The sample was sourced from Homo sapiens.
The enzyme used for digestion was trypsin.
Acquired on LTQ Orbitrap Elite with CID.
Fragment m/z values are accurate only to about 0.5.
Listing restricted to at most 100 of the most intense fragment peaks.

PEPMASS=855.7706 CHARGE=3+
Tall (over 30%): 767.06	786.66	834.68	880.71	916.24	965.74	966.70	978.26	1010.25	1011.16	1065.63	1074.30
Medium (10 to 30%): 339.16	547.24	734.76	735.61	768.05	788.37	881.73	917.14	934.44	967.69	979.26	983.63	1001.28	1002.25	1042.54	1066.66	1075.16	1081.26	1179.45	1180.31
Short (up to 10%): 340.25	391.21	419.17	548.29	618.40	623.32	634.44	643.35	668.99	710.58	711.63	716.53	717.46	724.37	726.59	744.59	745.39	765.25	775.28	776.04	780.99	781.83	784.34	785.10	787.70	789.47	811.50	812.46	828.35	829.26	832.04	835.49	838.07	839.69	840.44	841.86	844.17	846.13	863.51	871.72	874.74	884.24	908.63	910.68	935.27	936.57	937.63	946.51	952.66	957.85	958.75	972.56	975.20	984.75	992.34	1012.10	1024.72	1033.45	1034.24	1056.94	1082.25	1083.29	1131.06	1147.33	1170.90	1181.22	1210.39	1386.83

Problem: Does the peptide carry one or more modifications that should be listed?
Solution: Yes. To be listed: cyclisation to pyroglutamate on the N-terminus and oxidation on M22.

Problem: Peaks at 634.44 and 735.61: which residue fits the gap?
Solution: They sit 101.17 apart, and that matches threonine (T) (residue mass 101.05).

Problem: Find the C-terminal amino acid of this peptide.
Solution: Lysine (K).

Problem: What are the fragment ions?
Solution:
ion	m/z
y5	623.32
y8 +KGE	937.63
y13++	767.06
y16++ +GAV	880.71
y17++ +A	916.24
y18++ +T	966.70
y19++ +S	1010.25
y20++ +Q	1074.30
y22++ +PI	1179.45
y22+++	786.66
b5	547.24
b6 +S	634.44
b7 +T	735.61
b9 +AG	863.51
b10 +A	934.44
b11 +V	1033.45
b23++	1210.39
y19-H2O++	1001.28
b8-H2O	788.37
b5 iso1	548.29
b10 iso1	935.27

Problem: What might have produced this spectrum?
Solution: (-17.03)-QPPIQSTAGAVPVRNEKGEISM(+15.99)EK, probability 0.99